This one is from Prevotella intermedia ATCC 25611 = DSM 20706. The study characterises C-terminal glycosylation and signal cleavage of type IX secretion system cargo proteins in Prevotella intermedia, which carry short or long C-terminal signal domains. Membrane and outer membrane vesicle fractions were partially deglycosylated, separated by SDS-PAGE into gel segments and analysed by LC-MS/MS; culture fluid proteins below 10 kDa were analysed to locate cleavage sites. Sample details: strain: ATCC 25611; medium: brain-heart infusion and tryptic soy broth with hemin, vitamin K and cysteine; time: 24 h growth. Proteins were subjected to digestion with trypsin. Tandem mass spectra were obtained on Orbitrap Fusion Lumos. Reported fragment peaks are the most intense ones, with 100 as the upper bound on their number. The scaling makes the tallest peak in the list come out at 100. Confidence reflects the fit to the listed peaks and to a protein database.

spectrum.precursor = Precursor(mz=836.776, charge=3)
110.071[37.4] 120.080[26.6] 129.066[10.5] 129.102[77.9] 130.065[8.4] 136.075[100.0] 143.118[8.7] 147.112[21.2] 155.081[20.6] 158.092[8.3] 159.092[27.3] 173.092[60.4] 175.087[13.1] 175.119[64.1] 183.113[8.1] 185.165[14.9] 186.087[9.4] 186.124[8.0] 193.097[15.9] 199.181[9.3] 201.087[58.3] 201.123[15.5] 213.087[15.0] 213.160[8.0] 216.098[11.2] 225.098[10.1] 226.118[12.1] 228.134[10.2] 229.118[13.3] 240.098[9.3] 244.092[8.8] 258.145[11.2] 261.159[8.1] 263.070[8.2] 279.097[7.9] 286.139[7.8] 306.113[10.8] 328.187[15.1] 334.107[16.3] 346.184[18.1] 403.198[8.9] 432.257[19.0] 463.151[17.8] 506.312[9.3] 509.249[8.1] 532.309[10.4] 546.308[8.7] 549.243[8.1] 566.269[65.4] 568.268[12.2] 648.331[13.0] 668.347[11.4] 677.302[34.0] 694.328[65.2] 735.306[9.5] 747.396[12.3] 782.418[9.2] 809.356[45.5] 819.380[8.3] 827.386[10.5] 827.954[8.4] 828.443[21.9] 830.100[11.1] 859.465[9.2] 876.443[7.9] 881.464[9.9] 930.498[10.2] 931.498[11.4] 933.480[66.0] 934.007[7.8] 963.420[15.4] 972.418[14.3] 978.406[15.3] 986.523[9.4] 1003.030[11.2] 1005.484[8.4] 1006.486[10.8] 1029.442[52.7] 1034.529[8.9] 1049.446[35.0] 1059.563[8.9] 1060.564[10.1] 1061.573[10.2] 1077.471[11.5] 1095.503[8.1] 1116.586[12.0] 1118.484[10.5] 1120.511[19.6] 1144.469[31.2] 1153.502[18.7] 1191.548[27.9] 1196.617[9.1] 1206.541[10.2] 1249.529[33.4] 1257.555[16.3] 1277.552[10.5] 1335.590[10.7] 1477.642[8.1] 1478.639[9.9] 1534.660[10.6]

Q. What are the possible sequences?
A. LVDLHM(ox)RPIIIADEEVTDSAVR
Confidence: 0.99

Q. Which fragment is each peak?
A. y1 (175.119); y4 (432.257); y6 (648.331); y7 (747.396); y8 (876.443); y9 (1005.484); y10 (1120.511); y11 (1191.548); y18++ (1034.529); b2 (213.160); b3 (328.187); b7 (881.464); b9++ (546.308); y1-NH3 (158.092); a2 (185.165); imm H (110.071)

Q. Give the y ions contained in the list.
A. y1, y4, y6, y7, y8, y9, y10, y11 and y18.

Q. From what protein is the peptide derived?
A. tRNA nucleotidyltransferase (CTI16_02270, A0A0T7AN95), residues 340 to 361; it is shared, with other genes numbering 10.

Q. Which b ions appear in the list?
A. b2, b3, b7 and b9.